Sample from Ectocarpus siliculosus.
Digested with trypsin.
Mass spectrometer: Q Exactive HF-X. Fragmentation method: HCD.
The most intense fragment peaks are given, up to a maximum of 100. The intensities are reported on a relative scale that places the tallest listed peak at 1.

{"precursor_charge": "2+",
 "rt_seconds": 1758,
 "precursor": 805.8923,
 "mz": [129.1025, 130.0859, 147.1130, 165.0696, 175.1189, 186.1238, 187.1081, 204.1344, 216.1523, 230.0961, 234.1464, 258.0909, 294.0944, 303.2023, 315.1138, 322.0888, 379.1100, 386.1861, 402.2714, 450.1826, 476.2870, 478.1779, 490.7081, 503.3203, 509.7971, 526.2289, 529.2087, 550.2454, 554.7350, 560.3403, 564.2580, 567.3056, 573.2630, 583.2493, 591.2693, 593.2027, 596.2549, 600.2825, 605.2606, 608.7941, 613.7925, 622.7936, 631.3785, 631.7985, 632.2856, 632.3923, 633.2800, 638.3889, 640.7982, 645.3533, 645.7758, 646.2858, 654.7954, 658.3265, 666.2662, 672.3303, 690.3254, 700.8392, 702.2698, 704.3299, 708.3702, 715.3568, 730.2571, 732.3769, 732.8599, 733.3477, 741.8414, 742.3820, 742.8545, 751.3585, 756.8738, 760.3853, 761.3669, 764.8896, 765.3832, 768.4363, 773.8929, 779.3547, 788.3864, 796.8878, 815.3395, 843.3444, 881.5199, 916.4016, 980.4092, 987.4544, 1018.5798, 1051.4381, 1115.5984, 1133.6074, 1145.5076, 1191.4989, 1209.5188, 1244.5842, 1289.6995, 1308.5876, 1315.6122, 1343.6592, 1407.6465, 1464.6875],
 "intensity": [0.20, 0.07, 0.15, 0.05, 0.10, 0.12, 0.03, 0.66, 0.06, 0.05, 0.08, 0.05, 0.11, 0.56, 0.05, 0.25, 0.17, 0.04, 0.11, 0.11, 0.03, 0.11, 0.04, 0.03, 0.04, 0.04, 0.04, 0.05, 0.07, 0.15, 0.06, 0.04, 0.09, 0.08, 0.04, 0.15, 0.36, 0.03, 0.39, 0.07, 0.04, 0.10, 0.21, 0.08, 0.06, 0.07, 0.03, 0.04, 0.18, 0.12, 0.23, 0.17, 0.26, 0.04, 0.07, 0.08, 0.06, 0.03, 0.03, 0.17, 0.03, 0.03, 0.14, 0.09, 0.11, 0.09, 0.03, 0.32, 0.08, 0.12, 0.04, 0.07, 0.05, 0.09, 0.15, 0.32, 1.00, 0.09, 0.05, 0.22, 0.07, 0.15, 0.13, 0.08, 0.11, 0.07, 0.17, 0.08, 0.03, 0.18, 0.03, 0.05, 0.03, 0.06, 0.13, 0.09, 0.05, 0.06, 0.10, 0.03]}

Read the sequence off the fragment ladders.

The precursor ion at m/z 805.8923 carries charge 2+, so its neutral mass is 1609.770 Da.

Take water plus a proton (19.018) as the start and read the y series from the C-terminus:
y1 147.1130: +128.0952 = K
y2 204.1344: +57.0214 = G
y3 303.2023: +99.0679 = V
y4 402.2714: +99.0691 = V
y5 503.3203: +101.0489 = T
y6 560.3403: +57.0200 = G
y7 631.3785: +71.0382 = A
y8 768.4363: +137.0578 = H
y9 881.5199: +113.0836 = L/I
y10 1018.5798: +137.0599 = H
y11 1133.6074: +115.0276 = D
y(n) 1289.6995: +156.0921 = a gap that may be R, or G + V (this step gives no order)
Final y -> MH+: 321.08 = unidentified residues

From the N-terminus, the b series, with one proton (1.007) as its origin:
b(n) 322.0888: +321.0815 = unidentified residues
b(n) 379.1100: +57.0212 = G
b(n) 478.1779: +99.0679 = V
b(n) 593.2027: +115.0248 = D
b(n) 730.2571: +137.0544 = H
b(n) 843.3444: +113.0873 = L/I
b(n) 980.4092: +137.0648 = H
b(n) 1051.4381: +71.0289 = A
b(n) 1209.5188: +158.0807 = a gap that may be A + S, or G + T (this step gives no order)
b(n) 1308.5876: +99.0688 = V
b(n) 1407.6465: +99.0589 = V
b(n) 1464.6875: +57.0410 = G
From the final b ion to the whole peptide (MH+ minus water): 128.08 = K

Together the steps give [321.0815 Da]GVDHLHAGTVVGK, with each open stretch written as its mass. Any L could be I.

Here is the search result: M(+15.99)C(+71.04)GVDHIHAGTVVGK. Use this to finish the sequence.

The gap of 321.0815 is M(+15.99)C(+71.04), calculated 321.082.
Its calculated mass is 1609.770 Da, and the precursor gives 1609.770.

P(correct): 90%
Annotated peaks: 147.1130 -> y1, 204.1344 -> y2, 303.2023 -> y3, 402.2714 -> y4, 503.3203 -> y5, 560.3403 -> y6, 631.3785 -> y7, 768.4363 -> y8, 881.5199 -> y9, 1018.5798 -> y10, 509.7971 -> y10 2+, 1133.6074 -> y11, 567.3056 -> y11 2+, 1289.6995 -> y13, 645.3533 -> y13 2+, 732.3769 -> y14 2+, 322.0888 -> b2, 379.1100 -> b3, 478.1779 -> b4, 593.2027 -> b5, 730.2571 -> b6, 843.3444 -> b7, 980.4092 -> b8, 490.7081 -> b8 2+, 1051.4381 -> b9, 526.2289 -> b9 2+, 554.7350 -> b10 2+, 1209.5188 -> b11, 605.2606 -> b11 2+, 1308.5876 -> b12, 654.7954 -> b12 2+, 1407.6465 -> b13, 704.3299 -> b13 2+, 1464.6875 -> b14, 129.1025 -> y1-H2O, 130.0859 -> y1-NH3, 186.1238 -> y2-H2O, 187.1081 -> y2-NH3, 1115.5984 -> y11-H2O, 258.0909 -> b2-CH4SO, 315.1138 -> b3-CH4SO, 529.2087 -> b5-CH4SO, 666.2662 -> b6-CH4SO, 779.3547 -> b7-CH4SO, 1191.4989 -> b11-H2O, 596.2549 -> b11-H2O 2+, 1244.5842 -> b12-CH4SO, 1343.6592 -> b13-CH4SO, 294.0944 -> a2, 450.1826 -> a4, 702.2698 -> a6, 773.8929 -> prec-CH4SO 2+, 796.8878 -> prec-H2O 2+